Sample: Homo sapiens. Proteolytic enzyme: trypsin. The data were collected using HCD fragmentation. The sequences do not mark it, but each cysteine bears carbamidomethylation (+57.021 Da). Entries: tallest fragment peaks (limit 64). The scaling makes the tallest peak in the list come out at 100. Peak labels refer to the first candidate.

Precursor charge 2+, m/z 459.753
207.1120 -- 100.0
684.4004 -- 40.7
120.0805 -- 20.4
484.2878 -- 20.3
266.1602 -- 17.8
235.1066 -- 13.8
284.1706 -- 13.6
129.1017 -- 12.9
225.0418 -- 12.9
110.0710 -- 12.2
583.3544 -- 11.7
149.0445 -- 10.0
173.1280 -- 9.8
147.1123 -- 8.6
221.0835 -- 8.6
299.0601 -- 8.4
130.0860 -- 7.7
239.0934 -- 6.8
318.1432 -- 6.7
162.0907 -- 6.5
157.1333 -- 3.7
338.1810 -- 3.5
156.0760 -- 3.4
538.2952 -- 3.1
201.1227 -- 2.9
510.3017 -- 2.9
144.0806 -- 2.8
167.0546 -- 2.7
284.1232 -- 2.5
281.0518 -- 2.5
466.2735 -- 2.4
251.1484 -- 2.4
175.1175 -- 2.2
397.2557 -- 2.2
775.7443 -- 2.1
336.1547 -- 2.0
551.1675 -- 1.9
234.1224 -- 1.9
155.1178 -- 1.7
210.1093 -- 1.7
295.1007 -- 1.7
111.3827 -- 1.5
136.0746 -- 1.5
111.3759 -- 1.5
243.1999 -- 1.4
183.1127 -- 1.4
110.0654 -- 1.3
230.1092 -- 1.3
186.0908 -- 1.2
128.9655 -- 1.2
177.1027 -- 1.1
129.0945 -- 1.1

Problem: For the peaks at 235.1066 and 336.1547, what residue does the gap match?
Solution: A residue mass of 101.0477, that of threonine (T), matches the observed gap of 101.0481.

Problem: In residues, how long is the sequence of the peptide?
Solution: 8 residues long.

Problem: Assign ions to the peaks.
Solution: y1 +K = 147.1123, y2 +H = 284.1706, y3 +L = 397.2557, y4 +S = 484.2878, y5 +V = 583.3544, y6 +T = 684.4004, b2 +SF = 235.1066, b3 +T = 336.1547, y1-H2O = 129.1017, y1-NH3 = 130.0860, y2-H2O = 266.1602, y4-H2O = 466.2735, b3-H2O = 318.1432, a2 = 207.1120, int(TV-CO) = 173.1280, int(TV-H2O) = 183.1127, int(TV) = 201.1227, int(LH) = 251.1484, int(SLH) = 338.1810, immonium H = 110.0710, immonium F = 120.0805

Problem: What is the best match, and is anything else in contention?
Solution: SFTVSLHK (confident)